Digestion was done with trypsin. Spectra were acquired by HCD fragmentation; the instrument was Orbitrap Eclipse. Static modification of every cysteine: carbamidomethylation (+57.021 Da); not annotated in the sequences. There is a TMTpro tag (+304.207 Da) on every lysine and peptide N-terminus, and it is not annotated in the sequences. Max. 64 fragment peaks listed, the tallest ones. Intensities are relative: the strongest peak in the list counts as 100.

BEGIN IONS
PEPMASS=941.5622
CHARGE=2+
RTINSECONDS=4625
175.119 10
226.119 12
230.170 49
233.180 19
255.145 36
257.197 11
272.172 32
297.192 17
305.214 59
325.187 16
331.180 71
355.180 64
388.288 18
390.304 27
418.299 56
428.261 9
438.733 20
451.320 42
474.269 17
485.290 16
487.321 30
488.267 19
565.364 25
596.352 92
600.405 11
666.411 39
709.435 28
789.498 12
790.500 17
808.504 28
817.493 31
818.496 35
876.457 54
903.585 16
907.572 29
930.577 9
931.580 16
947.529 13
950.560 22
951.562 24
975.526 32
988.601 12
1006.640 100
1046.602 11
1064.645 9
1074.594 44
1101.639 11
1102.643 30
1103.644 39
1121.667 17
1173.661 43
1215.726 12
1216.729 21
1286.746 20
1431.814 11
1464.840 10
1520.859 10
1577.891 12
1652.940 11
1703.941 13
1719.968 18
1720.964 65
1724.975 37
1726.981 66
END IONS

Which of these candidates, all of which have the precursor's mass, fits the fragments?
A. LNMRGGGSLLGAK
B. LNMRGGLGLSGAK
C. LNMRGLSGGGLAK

Option B. Matching the b and y ions to the spectrum gives 5 for A, 9 for B and 5 for C.

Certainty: 98%
Labelled peaks: y8+ 1006.640; cleaved tag 305.214; b1+ 418.299; y1+ 451.320; b8+ 1103.644; y4+ 666.411; y6-H2O+ 818.496; a1+ 390.304; b9+ 1216.729; b10-NH3+ 1286.746; y7-H2O+ 931.580; y8-H2O+ 988.601; b7+ 1046.602; b12+ 1431.814; y12+ 1464.840